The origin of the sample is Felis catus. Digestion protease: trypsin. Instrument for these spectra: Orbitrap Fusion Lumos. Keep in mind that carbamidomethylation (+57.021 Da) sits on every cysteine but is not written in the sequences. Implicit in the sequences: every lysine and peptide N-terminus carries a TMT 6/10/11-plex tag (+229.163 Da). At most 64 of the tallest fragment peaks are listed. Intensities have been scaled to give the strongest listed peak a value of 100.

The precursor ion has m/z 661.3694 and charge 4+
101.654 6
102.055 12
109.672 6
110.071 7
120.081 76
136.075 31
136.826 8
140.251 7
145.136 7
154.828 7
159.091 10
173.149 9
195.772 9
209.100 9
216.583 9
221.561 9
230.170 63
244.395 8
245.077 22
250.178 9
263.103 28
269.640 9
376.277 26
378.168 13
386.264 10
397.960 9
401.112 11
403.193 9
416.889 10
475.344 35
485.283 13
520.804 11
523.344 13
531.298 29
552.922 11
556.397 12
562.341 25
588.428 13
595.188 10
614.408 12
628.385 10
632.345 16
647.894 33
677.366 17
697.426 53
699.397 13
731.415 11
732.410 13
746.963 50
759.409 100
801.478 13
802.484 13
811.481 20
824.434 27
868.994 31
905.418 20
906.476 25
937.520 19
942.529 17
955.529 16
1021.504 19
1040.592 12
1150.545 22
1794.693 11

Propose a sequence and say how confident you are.
- SVDEVFDEVVKIFDKEG: confident

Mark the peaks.
102.06 → Imm-E
120.08 → Imm-F
230.17 → intact tag
245.08 → int DE
263.10 → int FD
531.30 → b3+
562.34 → y3+
647.89 → y7++
677.37 → y4+
697.43 → y8++
731.42 → a5+
746.96 → y9++
759.41 → b5+
802.48 → y10-H2O++
811.48 → y10++
824.43 → y5+
868.99 → y11++
906.48 → b6+
937.52 → y6+
942.53 → y12++
1021.50 → b7+
1150.55 → b8+

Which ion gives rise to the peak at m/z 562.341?
m/z 562.341 is assigned as y3+, that is, the last 3 residues (KEG), charge 1+.

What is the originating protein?
UMP-CMP kinase (CMPK1, A0ABI7ZKT1), residues 212 to 228.

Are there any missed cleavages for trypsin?
Yes; the enzyme missed 2, after K11 and K15.